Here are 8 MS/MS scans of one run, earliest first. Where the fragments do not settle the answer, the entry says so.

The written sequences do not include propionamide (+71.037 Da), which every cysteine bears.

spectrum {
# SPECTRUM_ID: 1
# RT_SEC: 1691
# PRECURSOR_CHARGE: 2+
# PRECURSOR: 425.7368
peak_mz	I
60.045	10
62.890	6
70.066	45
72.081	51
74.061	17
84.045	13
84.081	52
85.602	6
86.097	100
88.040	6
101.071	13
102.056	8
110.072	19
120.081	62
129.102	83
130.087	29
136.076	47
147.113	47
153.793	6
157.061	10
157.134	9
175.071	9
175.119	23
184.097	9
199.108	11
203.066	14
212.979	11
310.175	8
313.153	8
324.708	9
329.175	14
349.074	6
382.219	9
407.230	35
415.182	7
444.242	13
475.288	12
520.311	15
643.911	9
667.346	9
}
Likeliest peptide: SDKLPYK (very strong)
Assigned peaks: L/I immonium = 86.097, y1-H2O = 129.102, K-NH3 immonium = 84.081, y1 = 147.113, Y immonium = 136.076, P immonium = 70.066, y3 = 407.230, y1-NH3 = 130.087, y4 = 520.311, b2 = 203.066, b4 = 444.242, a1 = 60.045, a2 = 175.071, y5²⁺ = 324.708, y6²⁺ = 382.219, b3-H2O = 313.153, y2 = 310.175, D immonium = 88.040

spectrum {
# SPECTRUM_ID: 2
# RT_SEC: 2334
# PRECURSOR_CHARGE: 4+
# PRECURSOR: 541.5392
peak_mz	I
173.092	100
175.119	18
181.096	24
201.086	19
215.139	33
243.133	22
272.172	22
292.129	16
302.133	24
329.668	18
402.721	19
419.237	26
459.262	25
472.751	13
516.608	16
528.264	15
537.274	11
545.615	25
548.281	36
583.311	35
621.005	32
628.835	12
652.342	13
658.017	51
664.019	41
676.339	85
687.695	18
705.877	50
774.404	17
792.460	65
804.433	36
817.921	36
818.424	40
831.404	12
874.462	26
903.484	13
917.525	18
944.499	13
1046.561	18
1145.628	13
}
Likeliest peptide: M[Oxidation]RIGDELLEINNQILYGR (weak)
Assigned peaks: y1 = 175.119, b9-H2O²⁺ = 528.264, b8²⁺ = 472.751, b8 = 944.499, b7 = 831.404, b9²⁺ = 537.274

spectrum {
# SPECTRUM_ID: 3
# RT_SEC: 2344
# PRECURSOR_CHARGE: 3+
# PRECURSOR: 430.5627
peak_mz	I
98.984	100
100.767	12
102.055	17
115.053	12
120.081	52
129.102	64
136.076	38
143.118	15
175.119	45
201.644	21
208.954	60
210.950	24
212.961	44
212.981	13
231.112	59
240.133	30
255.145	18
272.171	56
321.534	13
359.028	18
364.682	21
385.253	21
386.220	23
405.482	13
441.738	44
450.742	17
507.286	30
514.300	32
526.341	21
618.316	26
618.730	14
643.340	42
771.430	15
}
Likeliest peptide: EFLEKEELPR (very strong)
Assigned peaks: y2 = 272.171, F immonium = 120.081, y1 = 175.119, y7-H2O²⁺ = 441.738, y5 = 643.340, y4 = 514.300, y8²⁺ = 507.286, y6²⁺ = 386.220, y3 = 385.253, y2-NH3 = 255.145, a1 = 102.055, y7²⁺ = 450.742, y6 = 771.430

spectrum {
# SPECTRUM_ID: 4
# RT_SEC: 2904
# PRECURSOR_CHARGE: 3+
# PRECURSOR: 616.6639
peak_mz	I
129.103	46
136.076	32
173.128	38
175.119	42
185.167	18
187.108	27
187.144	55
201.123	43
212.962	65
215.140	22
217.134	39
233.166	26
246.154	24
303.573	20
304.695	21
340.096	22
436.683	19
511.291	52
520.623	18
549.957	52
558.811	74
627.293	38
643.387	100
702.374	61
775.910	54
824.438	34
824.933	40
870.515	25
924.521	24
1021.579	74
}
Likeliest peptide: VTPFSSAHPPGPQSLGLR (strong)
Assigned peaks: y10 = 1021.579, y14²⁺ = 702.374, y15²⁺ = 775.910, y10²⁺ = 511.291, y16³⁺ = 549.957, b2 = 201.123, y1 = 175.119, y16²⁺ iso1 = 824.933, internal-PFSSAH = 627.293, a2 = 173.128, y16²⁺ = 824.438, y9 = 924.521

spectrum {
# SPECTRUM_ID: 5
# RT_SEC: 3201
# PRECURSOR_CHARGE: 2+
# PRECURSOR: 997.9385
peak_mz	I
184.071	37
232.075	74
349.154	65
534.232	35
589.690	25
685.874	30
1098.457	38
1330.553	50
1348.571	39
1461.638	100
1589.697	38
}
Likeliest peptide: SHCQNQDLTSYIQGCGV (strong)
Assigned peaks: b12 = 1461.638, internal-GC = 232.075, y3 = 349.154, b11-H2O = 1330.553, b11 = 1348.571, b13 = 1589.697, b9 = 1098.457, y5 = 534.232

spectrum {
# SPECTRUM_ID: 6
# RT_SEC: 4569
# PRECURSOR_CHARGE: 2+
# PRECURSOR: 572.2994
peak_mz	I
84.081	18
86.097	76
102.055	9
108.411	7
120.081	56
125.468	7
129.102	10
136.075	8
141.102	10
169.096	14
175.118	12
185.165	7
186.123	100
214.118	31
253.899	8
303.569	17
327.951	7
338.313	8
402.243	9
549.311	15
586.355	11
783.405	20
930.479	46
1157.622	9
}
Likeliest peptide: NVFSFFLNR (very strong)
Assigned peaks: a2 = 186.123, L/I immonium = 86.097, F immonium = 120.081, y7 = 930.479, b2 = 214.118, y6 = 783.405, y4 = 549.311, y1 = 175.118, y3 = 402.243

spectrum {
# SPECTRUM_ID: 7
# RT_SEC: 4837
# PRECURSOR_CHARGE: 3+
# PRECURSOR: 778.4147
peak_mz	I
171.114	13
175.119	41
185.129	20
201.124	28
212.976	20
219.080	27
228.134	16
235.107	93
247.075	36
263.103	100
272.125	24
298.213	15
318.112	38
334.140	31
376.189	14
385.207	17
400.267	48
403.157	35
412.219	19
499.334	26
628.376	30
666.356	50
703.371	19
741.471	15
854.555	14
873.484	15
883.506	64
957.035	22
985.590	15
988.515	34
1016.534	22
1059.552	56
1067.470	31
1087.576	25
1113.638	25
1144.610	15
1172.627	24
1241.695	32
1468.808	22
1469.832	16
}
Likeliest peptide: DFASFPSINLQQMLIEVPKR (very strong)
Assigned peaks: b2 = 263.103, a2 = 235.107, y15²⁺ = 883.506, y3 = 400.267, y1 = 175.119, b4-H2O = 403.157, y10 = 1241.695, b3 = 334.140, y5 = 628.376, internal-SI = 201.124, y4 = 499.334, y9 = 1113.638, y16²⁺ = 957.035, y12 = 1468.808, internal-PSIN = 412.219, internal-IN = 228.134, y8 = 985.590, y6 = 741.471, y7 = 854.555

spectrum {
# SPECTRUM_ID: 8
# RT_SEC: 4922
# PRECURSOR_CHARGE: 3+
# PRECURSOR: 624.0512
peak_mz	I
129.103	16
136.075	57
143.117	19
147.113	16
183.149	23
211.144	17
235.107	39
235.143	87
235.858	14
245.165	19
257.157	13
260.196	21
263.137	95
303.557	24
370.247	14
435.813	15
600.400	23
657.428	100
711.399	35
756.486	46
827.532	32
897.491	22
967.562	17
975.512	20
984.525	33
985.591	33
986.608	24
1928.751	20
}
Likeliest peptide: YVLPLSVLGTAVGGAVLLK (strong)
Assigned peaks: y7 = 657.428, b2 = 263.137, a2 = 235.143, Y immonium = 136.075, y8 = 756.486, y11 = 985.591, y9 = 827.532, internal-LP-CO = 183.149, y6 = 600.400, y2 = 260.196, internal-LP = 211.144, y1 = 147.113, y1-H2O = 129.103

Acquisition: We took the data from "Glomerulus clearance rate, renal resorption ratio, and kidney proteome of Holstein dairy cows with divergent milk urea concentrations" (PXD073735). In terms of species, the sample is from Bos taurus. Recorded for this sample: strain: German Holstein; material: kidney cortex and medulla; medium: total mixed ration, 15% crude protein. Proteolysis was carried out with trypsin. Instrument | Q Exactive HF.